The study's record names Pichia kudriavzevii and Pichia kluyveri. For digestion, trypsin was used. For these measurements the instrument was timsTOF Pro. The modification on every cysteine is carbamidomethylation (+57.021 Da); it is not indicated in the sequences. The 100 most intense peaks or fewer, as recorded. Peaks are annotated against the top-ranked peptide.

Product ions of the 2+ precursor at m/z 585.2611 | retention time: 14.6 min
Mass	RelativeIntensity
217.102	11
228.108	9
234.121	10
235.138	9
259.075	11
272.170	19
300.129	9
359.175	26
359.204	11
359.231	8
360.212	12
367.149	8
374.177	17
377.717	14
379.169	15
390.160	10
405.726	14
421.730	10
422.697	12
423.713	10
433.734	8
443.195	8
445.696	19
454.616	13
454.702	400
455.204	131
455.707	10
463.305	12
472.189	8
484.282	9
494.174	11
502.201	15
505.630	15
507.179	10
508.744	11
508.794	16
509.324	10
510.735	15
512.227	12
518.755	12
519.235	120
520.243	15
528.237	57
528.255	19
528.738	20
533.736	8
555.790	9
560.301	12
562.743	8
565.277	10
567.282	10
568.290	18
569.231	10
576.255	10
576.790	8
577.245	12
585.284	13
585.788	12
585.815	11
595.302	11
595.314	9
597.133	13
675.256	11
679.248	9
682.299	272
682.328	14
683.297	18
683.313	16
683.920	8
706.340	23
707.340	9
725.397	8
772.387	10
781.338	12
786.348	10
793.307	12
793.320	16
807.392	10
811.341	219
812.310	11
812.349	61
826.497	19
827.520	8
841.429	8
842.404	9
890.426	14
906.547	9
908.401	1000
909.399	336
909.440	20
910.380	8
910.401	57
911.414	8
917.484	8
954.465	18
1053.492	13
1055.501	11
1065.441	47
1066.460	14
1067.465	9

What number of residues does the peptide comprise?
Residue count: 9.

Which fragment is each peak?
| m/z | ion |
|---|---|
| 234.121 | a2 |
| 272.170 | y2 |
| 359.175 | b3 |
| 359.204 | y3 |
| 445.696 | y7-18^2 |
| 454.702 | y7^2 |
| 455.204 | y7^2 isotope |
| 455.707 | y7^2 2nd isotope |
| 502.201 | y4-17 |
| 519.235 | y4 |
| 520.243 | y4 isotope |
| 528.237 | y8^2 |
| 528.738 | y8^2 isotope |
| 576.255 | precursor-18^2 |
| 682.299 | y5 |
| 683.297 | y5 isotope |
| 793.307 | b6-18 |
| 793.320 | y6-18 |
| 811.341 | y6 |
| 812.349 | y6 isotope |
| 908.401 | y7 |
| 909.399 | y7 isotope |
| 910.401 | y7 2nd isotope |

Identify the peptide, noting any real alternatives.
NFPEYCSPR 0.99

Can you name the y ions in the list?
y2, y3, y4, y5, y6, y7 and y8.

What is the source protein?
3-phytase A (BOH78_5018, A0A1V2LFD4, Pichia kudriavzevii), residues 489 to 497; it is shared, with other genes numbering 10.

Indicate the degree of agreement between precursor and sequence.
With a calculated m/z of 585.2558, the error comes to +9.0 ppm.